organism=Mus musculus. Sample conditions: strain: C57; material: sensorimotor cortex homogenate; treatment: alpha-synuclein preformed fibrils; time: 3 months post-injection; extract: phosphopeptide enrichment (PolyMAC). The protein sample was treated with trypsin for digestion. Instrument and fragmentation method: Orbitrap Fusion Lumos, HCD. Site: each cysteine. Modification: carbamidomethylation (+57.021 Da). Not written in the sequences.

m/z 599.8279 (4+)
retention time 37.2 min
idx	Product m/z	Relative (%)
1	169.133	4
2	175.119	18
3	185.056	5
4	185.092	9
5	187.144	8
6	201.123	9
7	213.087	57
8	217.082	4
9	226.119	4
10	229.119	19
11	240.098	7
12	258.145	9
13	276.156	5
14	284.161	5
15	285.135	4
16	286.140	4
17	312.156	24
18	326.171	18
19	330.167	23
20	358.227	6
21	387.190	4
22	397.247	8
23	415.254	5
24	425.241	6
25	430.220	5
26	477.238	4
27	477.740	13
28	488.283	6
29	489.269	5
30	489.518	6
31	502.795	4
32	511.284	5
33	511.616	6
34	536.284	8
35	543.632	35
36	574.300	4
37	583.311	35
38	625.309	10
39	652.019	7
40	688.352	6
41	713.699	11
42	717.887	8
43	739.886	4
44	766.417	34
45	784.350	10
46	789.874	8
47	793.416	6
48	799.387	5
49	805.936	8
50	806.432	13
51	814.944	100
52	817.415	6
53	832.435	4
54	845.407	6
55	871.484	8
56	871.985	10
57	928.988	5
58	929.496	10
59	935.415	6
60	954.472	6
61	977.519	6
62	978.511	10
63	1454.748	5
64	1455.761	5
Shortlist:
1) LDTIPDIPPPRPPKPHPTHDR (confidence 99%)
Modified residues: none
Elemental formula: C108H170N32O30
Calculated mass: 2395.2761 Da
Backbone bonds with an ion: 10 of 20
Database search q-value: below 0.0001
Order not shown by the fragments: L1-D2, P10-H16, P17-D20
Assignments: 814.944 -> y14^2 | 213.087 -> int. PD | 543.632 -> y14^3 | 766.417 -> y13^2 | 312.156 -> b3-H2O | 330.167 -> b3 | 229.119 -> b2 | 175.119 -> y1 | 326.171 -> int. IPD | 806.432 -> y14-NH3^2 | 929.496 -> y16^2+i | 625.309 -> y5 | 871.985 -> y15^2+i | 185.092 -> int. PD-CO | 201.123 -> a2 | 871.484 -> y15^2 | 805.936 -> y14-H2O^2 | 717.887 -> y12^2 | 652.019 -> y17^3 | 425.241 -> b4-H2O | 511.616 -> y13^3+i | 977.519 -> y17^2 | 928.988 -> y16^2 | 511.284 -> y13^3 | 217.082 -> int. DT